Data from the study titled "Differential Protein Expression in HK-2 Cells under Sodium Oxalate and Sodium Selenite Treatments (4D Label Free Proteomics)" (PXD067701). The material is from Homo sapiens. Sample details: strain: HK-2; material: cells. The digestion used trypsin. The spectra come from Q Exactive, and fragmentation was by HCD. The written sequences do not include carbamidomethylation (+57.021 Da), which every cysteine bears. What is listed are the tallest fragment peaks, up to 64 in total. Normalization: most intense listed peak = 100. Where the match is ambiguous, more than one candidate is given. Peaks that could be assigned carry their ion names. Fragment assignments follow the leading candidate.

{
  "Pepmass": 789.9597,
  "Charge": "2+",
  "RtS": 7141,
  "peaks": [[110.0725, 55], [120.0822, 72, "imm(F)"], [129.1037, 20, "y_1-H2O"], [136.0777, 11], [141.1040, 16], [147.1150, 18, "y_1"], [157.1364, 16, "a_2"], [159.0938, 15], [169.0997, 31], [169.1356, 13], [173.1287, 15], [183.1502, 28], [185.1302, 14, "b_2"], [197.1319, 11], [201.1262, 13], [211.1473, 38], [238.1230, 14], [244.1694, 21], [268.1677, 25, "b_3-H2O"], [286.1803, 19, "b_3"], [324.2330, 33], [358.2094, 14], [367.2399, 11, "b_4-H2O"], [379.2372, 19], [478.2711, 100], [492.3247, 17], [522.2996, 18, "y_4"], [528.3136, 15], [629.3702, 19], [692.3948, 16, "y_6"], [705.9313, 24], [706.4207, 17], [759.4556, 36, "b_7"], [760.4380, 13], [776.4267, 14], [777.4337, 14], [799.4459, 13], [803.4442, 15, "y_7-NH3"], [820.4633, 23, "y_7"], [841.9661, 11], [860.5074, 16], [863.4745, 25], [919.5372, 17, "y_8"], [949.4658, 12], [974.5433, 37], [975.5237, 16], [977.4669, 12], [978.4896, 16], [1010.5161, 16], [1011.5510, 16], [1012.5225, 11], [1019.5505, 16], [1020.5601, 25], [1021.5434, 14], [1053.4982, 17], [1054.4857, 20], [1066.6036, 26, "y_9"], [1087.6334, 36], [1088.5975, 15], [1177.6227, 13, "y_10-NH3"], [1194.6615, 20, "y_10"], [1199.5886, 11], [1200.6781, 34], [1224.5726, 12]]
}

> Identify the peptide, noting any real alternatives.
1. ALTVQFVQGIFVEK | near certain, 99%

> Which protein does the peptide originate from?
Ras-related protein Rap-1A (RAP1A, P62834), residues 18 to 31 (not unique: other genes encoding it, 2).

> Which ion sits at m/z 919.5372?
The peak at m/z 919.5372 is assigned to y_8, which represents the last 8 residues (VQGIFVEK), charge 1+.